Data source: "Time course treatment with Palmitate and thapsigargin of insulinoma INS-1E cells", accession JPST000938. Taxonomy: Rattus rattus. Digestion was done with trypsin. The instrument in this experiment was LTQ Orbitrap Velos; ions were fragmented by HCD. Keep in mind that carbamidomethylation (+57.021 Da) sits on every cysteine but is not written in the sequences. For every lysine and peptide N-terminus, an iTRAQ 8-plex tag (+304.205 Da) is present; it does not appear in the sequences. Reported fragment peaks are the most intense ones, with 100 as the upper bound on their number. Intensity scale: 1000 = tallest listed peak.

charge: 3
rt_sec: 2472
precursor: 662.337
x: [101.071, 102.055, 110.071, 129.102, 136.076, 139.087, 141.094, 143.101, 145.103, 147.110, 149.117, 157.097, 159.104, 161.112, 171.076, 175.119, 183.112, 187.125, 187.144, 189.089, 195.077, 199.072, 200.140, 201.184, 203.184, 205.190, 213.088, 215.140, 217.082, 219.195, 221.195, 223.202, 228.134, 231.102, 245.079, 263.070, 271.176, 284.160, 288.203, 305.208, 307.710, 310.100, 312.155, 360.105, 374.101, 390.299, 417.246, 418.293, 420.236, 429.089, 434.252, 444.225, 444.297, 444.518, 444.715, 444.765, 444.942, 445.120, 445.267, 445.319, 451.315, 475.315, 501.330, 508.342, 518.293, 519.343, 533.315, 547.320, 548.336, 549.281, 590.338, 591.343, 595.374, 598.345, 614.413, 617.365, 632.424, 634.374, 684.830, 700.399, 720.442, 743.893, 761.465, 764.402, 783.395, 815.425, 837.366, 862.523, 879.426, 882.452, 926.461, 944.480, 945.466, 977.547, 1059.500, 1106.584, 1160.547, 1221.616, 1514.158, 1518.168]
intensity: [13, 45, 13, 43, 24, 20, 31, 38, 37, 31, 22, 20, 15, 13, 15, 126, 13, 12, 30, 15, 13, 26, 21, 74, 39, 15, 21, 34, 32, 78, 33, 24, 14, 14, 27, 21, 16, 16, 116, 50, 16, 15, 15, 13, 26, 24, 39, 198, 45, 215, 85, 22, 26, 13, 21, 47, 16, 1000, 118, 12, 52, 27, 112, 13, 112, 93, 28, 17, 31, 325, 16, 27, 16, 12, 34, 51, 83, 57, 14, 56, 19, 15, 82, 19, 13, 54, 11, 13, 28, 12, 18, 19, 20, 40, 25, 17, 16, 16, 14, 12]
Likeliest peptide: ITLETDEDM(ox)VTEIR
Probability: 99%
Next best: nothing close
Elemental formula: C76[13C]7H141N20[15N]O32S | Matched intensity: 31% | Bonds covered: 13 of 13 | Protein match: Splicing factor 3B subunit 3 (Sf3b3, E9PT66) | Location: 313-326
Peak labels: 418.293 b(1), 175.119 y(1), 288.203 y(2), 518.293 y(4), 501.330 b(2)-H2O, 519.343 b(2), 632.424 b(3), 761.465 b(4), 700.399 y(6)-CH4SO, 815.425 y(7)-CH4SO, 617.365 y(5), 305.208 whole tag, 102.055 Imm-E, 977.547 b(6), 417.246 y(3), 614.413 b(3)-H2O, 879.426 y(7), 1059.500 y(9)-CH4SO, 390.299 a(1), 764.402 y(6), 944.480 y(8)-CH4SO, 1106.584 b(7), 1160.547 y(10)-CH4SO, 1221.616 b(8), 271.176 y(2)-NH3, 360.105 int DED, 862.523 b(5)